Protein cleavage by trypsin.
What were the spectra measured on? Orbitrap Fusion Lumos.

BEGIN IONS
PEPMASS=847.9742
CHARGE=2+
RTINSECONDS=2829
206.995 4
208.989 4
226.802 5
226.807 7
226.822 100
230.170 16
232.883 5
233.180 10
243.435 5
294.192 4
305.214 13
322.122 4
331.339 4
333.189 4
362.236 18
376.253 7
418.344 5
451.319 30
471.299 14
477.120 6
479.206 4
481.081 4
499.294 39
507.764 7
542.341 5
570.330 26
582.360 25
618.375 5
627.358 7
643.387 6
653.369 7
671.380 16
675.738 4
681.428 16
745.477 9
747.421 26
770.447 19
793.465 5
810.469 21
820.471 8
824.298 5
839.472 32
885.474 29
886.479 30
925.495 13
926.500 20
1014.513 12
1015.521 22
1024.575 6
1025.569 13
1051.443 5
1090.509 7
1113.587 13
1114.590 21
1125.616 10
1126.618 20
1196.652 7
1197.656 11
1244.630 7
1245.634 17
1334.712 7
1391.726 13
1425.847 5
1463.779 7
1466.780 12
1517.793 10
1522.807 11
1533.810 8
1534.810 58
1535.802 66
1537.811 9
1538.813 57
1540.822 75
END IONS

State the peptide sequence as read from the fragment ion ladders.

The precursor at m/z 847.9742, charge 2+, has a neutral mass of 1693.934 Da.

We read the y series from the C-terminus, starting from water plus a proton (19.018):
y1 451.319: +432.301 = K(+304.21)
y2 582.360: +131.041 = M
y3 681.428: +99.068 = V
y4 810.469: +129.041 = E
y5 925.495: +115.026 = D
y6 1024.575: +99.080 = V
y7 1125.616: +101.041 = T
y8 1196.652: +71.036 = A
Interval from the last y ion to the full peptide (MH+): 498.29 = a gap (could be G + H, after taking off the terminal +304.21, in either order)

b fragments, read from the N-terminus, starting with one proton (1.007):
b1 362.236: +361.229 = G with the terminal +304.21
b2 499.294: +137.058 = H
b3 570.330: +71.036 = A
b4 671.380: +101.050 = T
b5 770.447: +99.067 = V
b6 885.474: +115.027 = D
b7 1014.513: +129.039 = E
b8 1113.587: +99.074 = V
b9 1244.630: +131.043 = M
MH+ minus water minus the last b ion: 432.30 = K(+304.21)

The peptide assignment is [TMTpro]-GHATVDEVMK[TMTpro], for which the calculated mass is 1693.932 Da.

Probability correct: 0.99
What each peak is: 305.21 = intact tag; 362.24 = b(1); 451.32 = y(1); 471.30 = a(2); 499.29 = b(2); 507.76 = b(7)^2+; 542.34 = a(3); 570.33 = b(3); 582.36 = y(2); 643.39 = a(4); 653.37 = b(4)-H2O; 671.38 = b(4); 681.43 = y(3); 770.45 = b(5); 810.47 = y(4); 885.47 = b(6); 886.48 = b(6) isotope; 925.50 = y(5); 1014.51 = b(7); 1024.58 = y(6); 1113.59 = b(8); 1125.62 = y(7); 1196.65 = y(8); 1244.63 = b(9)